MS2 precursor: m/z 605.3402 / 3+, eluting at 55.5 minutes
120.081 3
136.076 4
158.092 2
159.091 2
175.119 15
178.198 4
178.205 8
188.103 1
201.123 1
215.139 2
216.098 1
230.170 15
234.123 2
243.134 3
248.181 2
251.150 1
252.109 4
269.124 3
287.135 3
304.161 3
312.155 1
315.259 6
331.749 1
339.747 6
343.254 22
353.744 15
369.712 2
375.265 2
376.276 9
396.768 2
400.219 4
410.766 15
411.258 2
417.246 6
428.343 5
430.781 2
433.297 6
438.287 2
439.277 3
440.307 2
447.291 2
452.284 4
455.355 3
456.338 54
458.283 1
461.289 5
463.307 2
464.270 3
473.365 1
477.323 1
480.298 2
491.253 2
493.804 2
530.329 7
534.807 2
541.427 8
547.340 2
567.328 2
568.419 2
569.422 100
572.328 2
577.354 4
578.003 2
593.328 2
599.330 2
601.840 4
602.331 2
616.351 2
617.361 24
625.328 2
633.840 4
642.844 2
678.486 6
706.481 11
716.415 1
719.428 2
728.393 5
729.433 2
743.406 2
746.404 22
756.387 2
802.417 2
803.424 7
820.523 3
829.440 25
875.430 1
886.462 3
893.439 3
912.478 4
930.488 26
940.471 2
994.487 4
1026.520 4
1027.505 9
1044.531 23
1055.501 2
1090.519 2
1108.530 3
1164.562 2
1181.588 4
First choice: [TMT6plex]-IILHNTM[Oxidation]ESLLER - 99%
Modifications: a TMT 6/10/11-plex tag on the N-terminus and oxidation on M7; Formula: C76[13C]4H137N20[15N]O24S; Calculated mass: 1812.9971 Da; Precursor mass error: +0.9 ppm; Explained intensity: 76%; Backbone bonds with an ion: 12 of 12; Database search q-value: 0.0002; From protein: Synaptobrevin homolog YKT6 (Ykt6, Q9CQW1); Residues: 151-163; Taxon: Mus musculus; Order taken from the database: none
Peaks accounted for: {"158.092": "y1-NH3", "175.119": "y1", "188.103": "int(NT-CO)", "201.123": "int(SL)", "215.139": "int(LE-CO)", "216.098": "int(NT)", "230.170": "intact tag", "243.134": "int(LE)", "251.150": "int(LH)", "252.109": "int(HN)", "287.135": "y2-NH3", "304.161": "y2", "315.259": "a1", "343.254": "b1", "353.744": "b4++", "400.219": "y3-NH3", "410.766": "b5++", "417.246": "y3", "428.343": "a2", "452.284": "b6-H2O++", "456.338": "b2", "461.289": "b6++", "530.329": "y4", "534.807": "b7++", "541.427": "a3", "569.422": "b3", "599.330": "b8++", "617.361": "y5", "633.840": "b9-H2O++", "642.844": "b9++", "678.486": "a4", "706.481": "b4", "728.393": "y6-H2O", "746.404": "y6", "820.523": "b5", "829.440": "y7-CH4SO", "875.430": "y7-H2O", "893.439": "y7", "930.488": "y8-CH4SO", "994.487": "y8", "1044.531": "y9-CH4SO", "1090.519": "y9-H2O", "1108.530": "y9", "1181.588": "y10-CH4SO"}

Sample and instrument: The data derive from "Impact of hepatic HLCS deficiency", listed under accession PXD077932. Sampled organism(s): Mus musculus. The sample: run type: fraction series; material: liver; genotype: Hlcs floxed; time: 24 h fasted; tmt mix: eGFP-injected control and iCre-injected Hlcs liver knockout; fraction: 7. The digesting enzyme was trypsin. For these measurements the instrument was Orbitrap Fusion Lumos and fragmentation was done by HCD.